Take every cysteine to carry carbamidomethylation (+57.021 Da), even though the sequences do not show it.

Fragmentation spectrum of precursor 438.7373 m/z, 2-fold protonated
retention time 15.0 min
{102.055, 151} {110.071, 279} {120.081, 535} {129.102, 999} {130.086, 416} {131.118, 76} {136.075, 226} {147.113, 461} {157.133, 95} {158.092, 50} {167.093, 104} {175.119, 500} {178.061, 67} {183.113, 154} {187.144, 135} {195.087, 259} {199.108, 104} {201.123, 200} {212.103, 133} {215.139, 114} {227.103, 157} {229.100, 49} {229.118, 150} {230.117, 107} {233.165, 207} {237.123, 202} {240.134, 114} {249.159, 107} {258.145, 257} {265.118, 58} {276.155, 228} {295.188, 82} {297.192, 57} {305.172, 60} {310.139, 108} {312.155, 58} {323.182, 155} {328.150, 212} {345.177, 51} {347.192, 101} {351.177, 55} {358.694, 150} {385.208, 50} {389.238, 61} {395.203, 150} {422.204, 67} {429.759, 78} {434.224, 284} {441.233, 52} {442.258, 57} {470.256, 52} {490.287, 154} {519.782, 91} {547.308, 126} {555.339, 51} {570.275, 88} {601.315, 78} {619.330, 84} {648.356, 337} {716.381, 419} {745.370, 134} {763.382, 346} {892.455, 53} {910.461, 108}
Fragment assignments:
m/z 147.113: y1 +K
m/z 276.155: y2 +E
m/z 347.192: y3 +A
m/z 434.224: y4 +S
m/z 547.308: y5 +L
m/z 648.356: y6 +T
m/z 763.382: y7 +D
m/z 229.118: b2 +LD
m/z 601.315: b6
m/z 129.102: y1-H2O
m/z 130.086: y1-NH3
m/z 258.145: y2-H2O
m/z 745.370: y7-H2O
m/z 312.155: b3-H2O
m/z 201.123: a2
m/z 102.055: imm. E
Candidates:
1) LDTLSAEK | 0.99
Modified residues: none
Precursor error: +0.0 ppm
Share of listed intensity explained: 40%
Source protein: Huntingtin-interacting protein 1-related protein (HIP1R, O75146)
Residues: 549-556
Organism: Homo sapiens
Order not shown by the fragments: none

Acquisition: The material is from Homo sapiens. Sample details: material: right atrium biopsy; clinical group: mitral valve regurgitation; fraction: 10. The proteins underwent trypsin digestion. Precursors were fragmented using HCD; instrument: Q Exactive.